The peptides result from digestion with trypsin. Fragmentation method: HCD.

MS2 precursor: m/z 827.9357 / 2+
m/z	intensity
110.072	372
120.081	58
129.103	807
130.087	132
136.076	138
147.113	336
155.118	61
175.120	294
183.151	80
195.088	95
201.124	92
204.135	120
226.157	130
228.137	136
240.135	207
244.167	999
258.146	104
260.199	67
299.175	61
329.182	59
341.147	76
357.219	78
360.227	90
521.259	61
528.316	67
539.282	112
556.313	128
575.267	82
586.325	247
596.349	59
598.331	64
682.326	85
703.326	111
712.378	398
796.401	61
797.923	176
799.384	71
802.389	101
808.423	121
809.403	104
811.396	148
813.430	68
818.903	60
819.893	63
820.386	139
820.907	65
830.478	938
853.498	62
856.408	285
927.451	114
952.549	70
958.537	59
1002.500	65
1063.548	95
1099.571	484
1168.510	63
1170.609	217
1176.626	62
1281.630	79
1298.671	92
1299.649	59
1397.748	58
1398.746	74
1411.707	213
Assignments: 147.11 (y1) | 244.17 (y2) | 575.27 (y5) | 703.33 (y6) | 802.39 (y7) | 1002.50 (y9) | 1099.57 (y10) | 1170.61 (y11) | 1298.67 (y12) | 1397.75 (y13) | 258.15 (b2) | 357.22 (b3) | 556.31 (b5) | 952.55 (b9) | 1411.71 (b13) | 129.10 (y1-H2O) | 130.09 (y1-NH3) | 226.16 (y2-H2O) | 1281.63 (y12-NH3) | 240.14 (b2-H2O) | 539.28 (b5-NH3) | 528.32 (a5) | 299.18 (VQA internal) | 329.18 (VQT internal) | 1398.75 (y13 isotope)
Ranking:
- KEVQAPTVVQTDDPK [0.99]
Chemical formula: C71H119N19O26; Calculated mass: 1653.8574 Da; Precursor error: -0.3 ppm; Intensity explained: 47%; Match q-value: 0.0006; Precursor neutral mass: 1653.857 Da; Termini: one end was not made by the enzyme; Order not shown by the fragments: K1-E2, T7-V8, T11-D13